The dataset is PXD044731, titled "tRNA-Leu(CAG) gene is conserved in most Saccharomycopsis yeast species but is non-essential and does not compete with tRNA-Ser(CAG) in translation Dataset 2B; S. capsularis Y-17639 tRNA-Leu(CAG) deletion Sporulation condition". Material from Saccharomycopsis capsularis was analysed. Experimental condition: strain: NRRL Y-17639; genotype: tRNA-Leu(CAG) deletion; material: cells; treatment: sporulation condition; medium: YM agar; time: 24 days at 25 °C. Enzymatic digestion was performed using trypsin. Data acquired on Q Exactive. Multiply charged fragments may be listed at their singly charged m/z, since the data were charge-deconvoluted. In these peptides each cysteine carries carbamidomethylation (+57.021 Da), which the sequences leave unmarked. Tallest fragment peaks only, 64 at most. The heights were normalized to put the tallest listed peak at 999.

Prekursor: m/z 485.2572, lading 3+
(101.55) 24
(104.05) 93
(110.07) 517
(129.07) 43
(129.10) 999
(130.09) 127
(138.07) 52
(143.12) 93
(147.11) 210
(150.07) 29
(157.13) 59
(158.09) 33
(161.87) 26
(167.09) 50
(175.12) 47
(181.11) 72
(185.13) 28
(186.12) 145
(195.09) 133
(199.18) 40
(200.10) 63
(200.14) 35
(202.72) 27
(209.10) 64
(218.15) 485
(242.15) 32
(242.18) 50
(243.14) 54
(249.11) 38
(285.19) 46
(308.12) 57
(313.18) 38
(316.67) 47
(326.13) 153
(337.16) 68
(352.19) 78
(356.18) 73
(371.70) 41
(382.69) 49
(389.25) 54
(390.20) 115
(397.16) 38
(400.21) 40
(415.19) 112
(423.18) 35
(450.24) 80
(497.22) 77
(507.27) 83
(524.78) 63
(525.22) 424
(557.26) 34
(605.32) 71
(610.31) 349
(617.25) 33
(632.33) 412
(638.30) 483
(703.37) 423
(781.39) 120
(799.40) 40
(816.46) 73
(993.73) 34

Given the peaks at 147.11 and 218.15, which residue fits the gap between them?
The match is alanine (A): gap 71.04, residue mass 71.04.

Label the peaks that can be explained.
147.11 -> y1 +K, 218.15 -> y2 +A, 167.09 -> y3^2 +D, 390.20 -> y4 +G, 632.33 -> y7 +GGK, 316.67 -> y7^2, 703.37 -> y8 +A, 352.19 -> y8^2, 816.46 -> y9 +I, 326.13 -> b3 +MGH, 397.16 -> b4 +A, 525.22 -> b6 +GA, 638.30 -> b7 +I, 129.10 -> y1-18, 130.09 -> y1-17, 200.14 -> y2-18, 308.12 -> b3-18, 497.22 -> a6, 610.31 -> a7, 129.07 -> AG internal, 157.13 -> AI-28 internal, 181.11 -> HA-28 internal, 185.13 -> AI internal, 186.12 -> GK internal, 195.09 -> GH internal, 200.10 -> AGA internal, 209.10 -> HA internal, 242.15 -> GAI internal, 243.14 -> GGK internal, 313.18 -> AGAI internal, 337.16 -> HAGA internal, 104.05 -> imm(M), 110.07 -> imm(H)

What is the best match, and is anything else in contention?
1) MGHAGAIIAGGKGDAK, 0.99

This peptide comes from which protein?
Succinate--CoA ligase [ADP-forming] subunit alpha, mitochondrial (DASC09_052170, A0AAV5QTI8, Saccharomycopsis crataegensis), residues 278 to 293.